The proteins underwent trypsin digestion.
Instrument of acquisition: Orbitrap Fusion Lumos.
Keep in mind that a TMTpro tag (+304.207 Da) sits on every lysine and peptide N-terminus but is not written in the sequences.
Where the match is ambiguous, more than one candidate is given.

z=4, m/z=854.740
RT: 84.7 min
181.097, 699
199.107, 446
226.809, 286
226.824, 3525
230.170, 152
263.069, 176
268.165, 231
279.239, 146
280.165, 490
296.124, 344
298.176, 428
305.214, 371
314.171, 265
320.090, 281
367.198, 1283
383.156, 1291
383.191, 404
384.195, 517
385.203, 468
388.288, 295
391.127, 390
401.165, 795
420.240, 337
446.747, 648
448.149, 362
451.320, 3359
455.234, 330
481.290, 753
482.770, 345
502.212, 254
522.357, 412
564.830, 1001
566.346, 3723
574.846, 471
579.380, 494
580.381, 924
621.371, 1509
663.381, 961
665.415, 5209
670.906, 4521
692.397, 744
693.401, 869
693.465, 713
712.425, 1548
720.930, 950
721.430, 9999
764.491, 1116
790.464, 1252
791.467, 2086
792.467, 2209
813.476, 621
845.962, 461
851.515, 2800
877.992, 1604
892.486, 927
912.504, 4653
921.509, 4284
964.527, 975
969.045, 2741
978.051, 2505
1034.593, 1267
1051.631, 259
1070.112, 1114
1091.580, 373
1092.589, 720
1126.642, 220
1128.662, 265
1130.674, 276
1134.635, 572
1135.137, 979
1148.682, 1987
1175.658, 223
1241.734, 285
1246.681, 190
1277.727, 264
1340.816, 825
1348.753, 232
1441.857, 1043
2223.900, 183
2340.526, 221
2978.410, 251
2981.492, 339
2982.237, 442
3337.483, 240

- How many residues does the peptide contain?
  The peptide is 23 residues long.

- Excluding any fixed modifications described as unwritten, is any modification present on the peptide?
  The answer is no.

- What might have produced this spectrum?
  DKFEIVTPSESILAEPTVSVVDK [99%]

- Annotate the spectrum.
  {"181.10": "TP-18 internal", "199.11": "TP internal", "280.17": "VTP-18 internal", "298.18": "VTP internal", "305.21": "tag ion", "314.17": "LAE internal", "401.17": "PSES internal", "420.24": "b1", "451.32": "y1", "564.83": "b4^2+", "566.35": "y2", "574.85": "y8^2+", "580.38": "KF internal", "621.37": "b5^2+", "665.42": "y3", "670.91": "b6^2+", "712.43": "b7-18^2+", "721.43": "b7^2+", "813.48": "b9^2+", "851.52": "y5", "877.99": "b10^2+", "912.50": "b11-18^2+", "921.51": "b11^2+", "969.05": "b12-18^2+", "978.05": "b12^2+", "1034.59": "b13^2+", "1051.63": "y7", "1070.11": "b14^2+", "1128.66": "b4", "1130.67": "y8-18", "1134.64": "b15^2+", "1135.14": "b15^2+ isotope", "1148.68": "y8", "1241.73": "b5", "1277.73": "y9", "1340.82": "b6", "1348.75": "y10", "1441.86": "b7"}

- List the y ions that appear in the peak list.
  y1, y2, y3, y5, y7, y8, y9 and y10.

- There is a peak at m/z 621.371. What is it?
  The signal at m/z 621.371 corresponds to b5^2+, namely the first 5 residues (DKFEI), charge 2+.